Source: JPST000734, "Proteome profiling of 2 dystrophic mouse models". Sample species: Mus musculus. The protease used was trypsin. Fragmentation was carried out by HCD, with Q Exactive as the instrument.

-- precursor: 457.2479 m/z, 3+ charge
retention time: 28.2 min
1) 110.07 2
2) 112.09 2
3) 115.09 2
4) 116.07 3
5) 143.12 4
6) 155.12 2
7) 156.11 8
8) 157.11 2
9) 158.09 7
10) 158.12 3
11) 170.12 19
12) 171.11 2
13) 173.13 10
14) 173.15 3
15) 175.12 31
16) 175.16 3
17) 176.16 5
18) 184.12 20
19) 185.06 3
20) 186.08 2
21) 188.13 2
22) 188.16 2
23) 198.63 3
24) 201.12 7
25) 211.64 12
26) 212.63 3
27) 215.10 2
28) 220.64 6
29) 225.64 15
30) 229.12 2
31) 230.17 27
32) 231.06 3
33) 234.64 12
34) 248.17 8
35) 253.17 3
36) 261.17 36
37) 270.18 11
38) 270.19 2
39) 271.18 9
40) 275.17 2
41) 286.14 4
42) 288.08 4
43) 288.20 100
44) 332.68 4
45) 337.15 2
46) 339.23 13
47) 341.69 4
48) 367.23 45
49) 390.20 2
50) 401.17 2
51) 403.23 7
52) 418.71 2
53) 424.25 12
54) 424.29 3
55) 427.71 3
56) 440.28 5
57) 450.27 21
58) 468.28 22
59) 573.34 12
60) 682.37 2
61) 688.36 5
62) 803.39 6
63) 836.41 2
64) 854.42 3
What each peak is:
y2	288.20
b1	367.23
y1	175.12
tag ion	230.17
b2	468.28
b2-H2O	450.27
b1++	184.12
b2-H2O++	225.64
a1	339.23
b2++	234.64
y5	573.34
internal-TV-CO	173.13
y2-NH3	271.18
y1-NH3	158.09
internal-TV	201.12
y3	403.23
y7	803.39
y6	688.36
a2	440.28
b4++	341.69
internal-GL-CO	143.12
b4-H2O++	332.68
internal-DDG	288.08
internal-DGL	286.14
b6	854.42
internal-DD	231.06
b6++	427.71
b6-H2O++	418.71
internal-LD	229.12
internal-GL	171.11
immonium H	110.07
y1-H2O	157.11
b5-H2O++	390.20
y2-H2O	270.19
b4	682.37
internal-DDGL	401.17
b3-H2O++	275.17
immonium R-NH3	112.09
b6-H2O	836.41
internal-VD	215.10
Best candidate: [+229.1629]-HTVDDGLDIR
Assignment confidence: confident
Other candidates: none found
Calculated monoisotopic mass: 1368.7200 Da | Precursor mass error: +1.3 ppm | Matched intensity: 73% | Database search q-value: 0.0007 | Taxon: Mus musculus